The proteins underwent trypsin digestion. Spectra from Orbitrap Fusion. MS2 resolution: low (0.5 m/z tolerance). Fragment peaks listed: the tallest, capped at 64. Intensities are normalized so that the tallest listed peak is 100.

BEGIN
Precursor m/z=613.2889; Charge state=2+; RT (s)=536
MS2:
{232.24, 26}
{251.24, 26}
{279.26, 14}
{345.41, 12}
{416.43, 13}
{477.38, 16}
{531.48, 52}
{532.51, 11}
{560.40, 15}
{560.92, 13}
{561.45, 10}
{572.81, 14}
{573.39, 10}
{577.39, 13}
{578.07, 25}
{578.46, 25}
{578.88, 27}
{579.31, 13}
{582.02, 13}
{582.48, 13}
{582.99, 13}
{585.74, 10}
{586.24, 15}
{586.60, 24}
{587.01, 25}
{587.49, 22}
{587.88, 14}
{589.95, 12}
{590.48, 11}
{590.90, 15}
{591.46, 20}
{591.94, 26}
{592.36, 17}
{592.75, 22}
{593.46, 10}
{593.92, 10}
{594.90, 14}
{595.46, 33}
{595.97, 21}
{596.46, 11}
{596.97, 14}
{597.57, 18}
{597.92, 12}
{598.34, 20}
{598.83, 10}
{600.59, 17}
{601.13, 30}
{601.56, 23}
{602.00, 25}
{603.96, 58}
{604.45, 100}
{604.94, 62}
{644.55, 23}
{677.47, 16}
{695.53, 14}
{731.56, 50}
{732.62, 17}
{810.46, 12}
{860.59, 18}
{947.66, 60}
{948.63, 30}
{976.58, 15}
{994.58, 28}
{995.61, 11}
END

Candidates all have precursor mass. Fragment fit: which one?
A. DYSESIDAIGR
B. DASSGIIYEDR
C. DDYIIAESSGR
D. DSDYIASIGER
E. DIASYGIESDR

The answer is A.

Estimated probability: 99%
Interpreted peaks: y2 at 232.24 | a2 at 251.24 | b2 at 279.26 | y3 at 345.41 | y4 at 416.43 | b4-H2O at 477.38 | y5 at 531.48 | y5 isotope at 532.51 | precursor-H2O++ at 604.45 | y6 at 644.55 | b6-H2O at 677.47 | b6 at 695.53 | y7 at 731.56 | y7 isotope at 732.62 | b7 at 810.46 | y8 at 860.59 | y9 at 947.66 | y9 isotope at 948.63 | b9-H2O at 976.58 | b9 at 994.58 | b9 isotope at 995.61